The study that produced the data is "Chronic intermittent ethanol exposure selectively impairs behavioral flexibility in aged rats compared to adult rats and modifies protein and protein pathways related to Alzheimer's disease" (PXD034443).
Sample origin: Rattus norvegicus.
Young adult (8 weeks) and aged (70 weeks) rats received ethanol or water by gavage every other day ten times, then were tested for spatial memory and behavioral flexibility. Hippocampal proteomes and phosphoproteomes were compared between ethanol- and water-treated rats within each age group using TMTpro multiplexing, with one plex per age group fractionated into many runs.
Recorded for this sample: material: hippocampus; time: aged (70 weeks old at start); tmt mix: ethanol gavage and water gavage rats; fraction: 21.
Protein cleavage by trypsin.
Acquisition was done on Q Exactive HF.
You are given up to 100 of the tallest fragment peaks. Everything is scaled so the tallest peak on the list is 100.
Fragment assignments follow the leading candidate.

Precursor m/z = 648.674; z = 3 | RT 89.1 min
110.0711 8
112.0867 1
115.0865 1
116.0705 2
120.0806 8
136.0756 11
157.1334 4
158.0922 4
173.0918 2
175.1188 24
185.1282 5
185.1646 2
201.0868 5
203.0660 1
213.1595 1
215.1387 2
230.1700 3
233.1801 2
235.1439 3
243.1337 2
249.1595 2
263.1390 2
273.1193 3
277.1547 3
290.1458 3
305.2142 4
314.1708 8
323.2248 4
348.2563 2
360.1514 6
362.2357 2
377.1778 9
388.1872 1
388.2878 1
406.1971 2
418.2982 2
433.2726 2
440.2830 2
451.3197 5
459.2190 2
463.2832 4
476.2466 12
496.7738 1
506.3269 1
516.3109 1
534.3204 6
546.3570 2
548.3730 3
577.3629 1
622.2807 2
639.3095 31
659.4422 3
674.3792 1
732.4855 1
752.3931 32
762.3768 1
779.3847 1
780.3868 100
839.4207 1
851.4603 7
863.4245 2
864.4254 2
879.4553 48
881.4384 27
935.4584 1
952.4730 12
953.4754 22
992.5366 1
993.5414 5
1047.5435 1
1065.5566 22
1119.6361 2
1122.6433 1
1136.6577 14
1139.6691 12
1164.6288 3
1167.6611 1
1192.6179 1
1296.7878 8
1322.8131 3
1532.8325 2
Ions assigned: b5 (780.3868) | b6 (879.4553) | y6 (752.3931) | y5 (639.3095) | y7 (881.4384) | y1 (175.1188) | y9 (1065.5566) | y4 (476.2466) | y8 (952.4730) | imm Y (136.0756) | y3 (377.1778) | int(LAE) (314.1708) | a6 (851.4603) | b3 (534.3204) | y3-NH3 (360.1514) | int(AE) (201.0868) | int(LA) (185.1282) | whole tag (305.2142) | int(LA-CO) (157.1334) | y1-NH3 (158.0922) | b2 (463.2832) | y10 (1164.6288) | int(YV-CO) (235.1439) | y2-NH3 (273.1193) | y2 (290.1458) | int(LY) (277.1547) | int(EL) (243.1337) | int(LY-CO) (249.1595) | b1 (362.2357) | int(EL-CO) (215.1387) | int(TA) (173.0918) | y4-NH3 (459.2190) | int(VL-CO) (185.1646) | int(YV) (263.1390) | int(ELY) (406.1971) | y5-NH3 (622.2807) | y7-H2O (863.4245) | imm R-NH3 (112.0867) | b9 (1192.6179) | y9-H2O (1047.5435) | b7 (992.5366) | int(SD) (203.0660) | a3 (506.3269) | int(VL) (213.1595) | int(ELY-H2O) (388.1872) | b3-H2O (516.3109) | b5-H2O (762.3768)
Best hit: (tmtpro)-GTADMVLAELYVSDR (confident)
PTMs: a TMTpro tag on the N-terminus; Formula: C78[13C]7H139N19[15N]2O28S; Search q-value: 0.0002; Protein's organism: Rattus norvegicus; Precursor neutral mass: 1943.000 Da